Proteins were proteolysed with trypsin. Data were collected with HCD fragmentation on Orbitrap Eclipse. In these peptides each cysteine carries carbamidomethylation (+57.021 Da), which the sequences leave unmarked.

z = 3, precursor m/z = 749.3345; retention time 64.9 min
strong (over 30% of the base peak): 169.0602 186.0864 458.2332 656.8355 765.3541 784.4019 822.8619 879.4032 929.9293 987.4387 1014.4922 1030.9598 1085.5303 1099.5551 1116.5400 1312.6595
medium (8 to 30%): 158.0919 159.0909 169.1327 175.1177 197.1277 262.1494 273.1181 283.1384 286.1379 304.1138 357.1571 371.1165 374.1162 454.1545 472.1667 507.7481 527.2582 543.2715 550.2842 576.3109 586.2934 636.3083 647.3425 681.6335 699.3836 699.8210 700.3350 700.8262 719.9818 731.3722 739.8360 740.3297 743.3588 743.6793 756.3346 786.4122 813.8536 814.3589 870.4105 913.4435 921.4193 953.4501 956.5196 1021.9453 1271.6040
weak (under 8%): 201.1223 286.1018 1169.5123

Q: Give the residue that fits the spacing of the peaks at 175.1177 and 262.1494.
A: Peak-to-peak difference 87.0317; matches serine (S), residue mass 87.0320.

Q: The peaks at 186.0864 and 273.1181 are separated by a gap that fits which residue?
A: Taking the difference yields 87.0317, in agreement with serine (S), residue mass 87.0320.

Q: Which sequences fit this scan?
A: ANSDTLDEEWATEHASQVSR
Est. probability: 99%
Runners-up: none

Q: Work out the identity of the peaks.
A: 158.0919 a2, 159.0909 imm(W), 169.0602 b2-NH3, 175.1177 y1, 186.0864 b2, 262.1494 y2, 273.1181 b3, 286.1018 int(SDT-H2O), 304.1138 int(SDT), 371.1165 b4-NH3, 374.1162 int(DEE), 472.1667 b5-NH3, 507.7481 y9^2, 543.2715 y10^2, 576.3109 y5, 636.3083 y11^2, 647.3425 y6, 700.8262 y12^2, 756.3346 y13-H2O^2, 765.3541 y13^2, 784.4019 y7, 813.8536 y14-H2O^2, 814.3589 y14-NH3^2, 822.8619 y14^2, 870.4105 y15-H2O^2, 879.4032 y15^2, 913.4435 y8, 921.4193 y16-NH3^2, 929.9293 y16^2, 987.4387 y17^2, 1014.4922 y9, 1021.9453 y18-H2O^2, 1030.9598 y18^2, 1085.5303 y10, 1271.6040 y11
Probably mixed in: GQPVCGLSLQPEGR/2 at m/z 749.38, with 283.1384 b3, 458.2332 y4, 586.2934 y5, 786.4122 y7, 1116.5400 y10, 1312.6595 y12